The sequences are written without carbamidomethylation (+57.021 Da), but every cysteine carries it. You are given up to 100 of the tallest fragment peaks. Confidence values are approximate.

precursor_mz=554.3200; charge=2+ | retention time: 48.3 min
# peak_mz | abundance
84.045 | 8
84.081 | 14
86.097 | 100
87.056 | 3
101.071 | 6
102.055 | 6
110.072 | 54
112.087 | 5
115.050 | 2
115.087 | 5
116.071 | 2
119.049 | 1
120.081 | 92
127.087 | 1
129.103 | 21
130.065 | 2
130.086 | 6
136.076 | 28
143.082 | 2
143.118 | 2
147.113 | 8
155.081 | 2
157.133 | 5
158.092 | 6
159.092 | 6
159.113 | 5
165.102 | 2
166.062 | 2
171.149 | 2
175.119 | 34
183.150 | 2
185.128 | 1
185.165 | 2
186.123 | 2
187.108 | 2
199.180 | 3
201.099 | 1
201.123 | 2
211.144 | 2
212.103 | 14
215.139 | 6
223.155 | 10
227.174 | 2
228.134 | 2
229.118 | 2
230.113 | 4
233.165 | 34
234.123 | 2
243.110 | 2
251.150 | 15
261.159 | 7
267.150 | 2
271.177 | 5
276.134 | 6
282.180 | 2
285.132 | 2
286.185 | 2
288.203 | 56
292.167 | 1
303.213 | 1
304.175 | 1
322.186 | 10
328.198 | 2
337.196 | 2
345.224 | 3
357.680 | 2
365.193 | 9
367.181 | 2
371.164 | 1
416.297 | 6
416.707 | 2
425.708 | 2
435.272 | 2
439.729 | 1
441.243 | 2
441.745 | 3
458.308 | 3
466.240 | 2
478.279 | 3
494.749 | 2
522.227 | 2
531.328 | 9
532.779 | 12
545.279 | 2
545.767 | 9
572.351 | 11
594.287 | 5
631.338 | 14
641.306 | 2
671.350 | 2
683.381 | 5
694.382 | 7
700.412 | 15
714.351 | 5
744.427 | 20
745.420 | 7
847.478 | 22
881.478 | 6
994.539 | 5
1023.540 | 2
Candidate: LFFQNLGIR
Confidence: confident, 99%
Also possible: -
Modified residues: none | Chemical formula: C53H82N14O12 | Theoretical neutral mass: 1106.6237 Da | Precursor error: +1.6 ppm | From protein: Proto-oncogene c-Rel (REL, Q04864) | Location: 100-108 | Organism: Homo sapiens | Measured neutral mass: 1106.625 Da | Residues whose order the peaks leave open: none
Fragment assignments: y1 = 175.119 | y2 = 288.203 | y3 = 345.224 | y4 = 458.308 | y5 = 572.351 | y6 = 700.412 | y7 = 847.478 | y8 = 994.539 | b2 = 261.159 | y1-NH3 = 158.092 | y2-NH3 = 271.177 | y3-NH3 = 328.198 | y6-NH3 = 683.381 | a2 = 233.165 | internal NL = 228.134 | internal QN = 243.110 | internal FQ = 276.134 | Q-NH3 immonium = 84.045 | L/I immonium = 86.097 | N immonium = 87.056 | Q immonium = 101.071 | R-NH3 immonium = 112.087 | F immonium = 120.081

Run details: The sample was sourced from Homo sapiens. Sample conditions: material: lung tissue; clinical group: lung squamous cell carcinoma tumor; method: label-free LC-MS/MS, Q Exactive, basic reversed-phase fractionation; fraction: bRPLC fraction 01. These are HCD spectra.